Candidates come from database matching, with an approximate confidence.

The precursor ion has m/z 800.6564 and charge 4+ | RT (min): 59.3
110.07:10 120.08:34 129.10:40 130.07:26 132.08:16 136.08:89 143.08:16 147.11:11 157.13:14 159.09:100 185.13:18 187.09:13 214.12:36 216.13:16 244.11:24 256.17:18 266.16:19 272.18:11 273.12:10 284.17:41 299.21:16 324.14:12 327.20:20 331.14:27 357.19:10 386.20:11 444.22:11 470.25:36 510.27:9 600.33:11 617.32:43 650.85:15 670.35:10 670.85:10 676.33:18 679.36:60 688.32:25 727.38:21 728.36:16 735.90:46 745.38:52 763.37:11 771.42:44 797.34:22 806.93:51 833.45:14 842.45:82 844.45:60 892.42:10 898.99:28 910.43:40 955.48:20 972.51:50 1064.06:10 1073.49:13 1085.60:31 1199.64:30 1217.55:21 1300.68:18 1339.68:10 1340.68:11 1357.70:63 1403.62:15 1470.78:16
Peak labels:
mz,ion
147.11,y_1
284.17,y_2
470.25,y_3
617.32,y_4
745.38,y_5
844.45,y_6
972.51,y_7
1085.60,y_8
1199.64,y_9
600.33,y_9++
1300.68,y_10
650.85,y_10++
1357.70,y_11
679.36,y_11++
1470.78,y_12
735.90,y_12++
771.42,y_13++
806.93,y_14++
842.45,y_15++
898.99,y_16++
1064.06,y_19++
510.27,b_4
797.34,b_7
910.43,b_8
1073.49,b_9
1217.55,b_11
1403.62,b_12
129.10,y_1-H2O
266.16,y_2-H2O
728.36,y_5-NH3
955.48,y_7-NH3
1339.68,y_11-H2O
1340.68,y_11-NH3
670.35,y_11-H2O++
833.45,y_15-H2O++
892.42,b_8-H2O
143.08,AA internal
157.13,LA-CO internal
185.13,LA internal
214.12,AAA internal
216.13,SK internal
244.11,GW internal
256.17,LAA internal
273.12,GTN internal
324.14,WH internal
327.20,LAAA internal
331.14,SGW internal
357.19,GWL internal
386.20,LGTN internal
444.22,SGWL internal
110.07,imm. H
120.08,imm. F
136.08,imm. Y
159.09,imm. W
670.85,y_11-H2O++ isotope
Potential peptides:
  FSKFGDDLYSGWLAAALGTNLQVQFWHK [0.99]
Theoretical neutral mass: 3198.5927 Da
Error: +1.2 ppm
Explained intensity: 91%
Protein match: Deoxyribonuclease-2-alpha (DNASE2, O00115)
Taxon: Homo sapiens
Order not fixed by the main ion series: F1-F4, G5-D7, S10-G11

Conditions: The origin of the sample is Homo sapiens. Protease: trypsin. Fragmentation method: HCD.